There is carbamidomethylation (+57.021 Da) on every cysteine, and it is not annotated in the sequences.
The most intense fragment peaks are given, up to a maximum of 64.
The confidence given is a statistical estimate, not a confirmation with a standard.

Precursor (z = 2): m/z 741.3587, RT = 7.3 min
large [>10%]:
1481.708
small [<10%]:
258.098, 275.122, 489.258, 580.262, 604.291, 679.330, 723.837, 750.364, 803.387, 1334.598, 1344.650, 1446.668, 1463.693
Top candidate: HHAAYVAGAN[+0.9840]AAAEK
Posterior probability: 98%
Molecular formula: C64H96N20O21
Precursor error: -2.1 ppm
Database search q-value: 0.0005
Taxon: Akkermansia muciniphila
Neutral mass: 1480.703 Da
Order not shown by the fragments: A3-Y5, G8-A9, A11-K15
Interpreted peaks:
- b2, 275.122
- y5, 489.258
- b5, 580.262
- y6, 604.291
- b6, 679.330
- b7, 750.364
- y9, 803.387
- y14, 1344.650
- precursor, 1481.708

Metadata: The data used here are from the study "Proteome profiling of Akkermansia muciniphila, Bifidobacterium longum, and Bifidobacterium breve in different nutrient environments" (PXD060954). The specimen is from Akkermansia muciniphila ATCC BAA-835. Recorded for this sample: strain: ATCC BAA-835; treatment: monoculture; medium: BHI base medium; material: cell pellet; time: 24 h. Proteolysis: trypsin. The mass spectrometer was timsTOF Pro.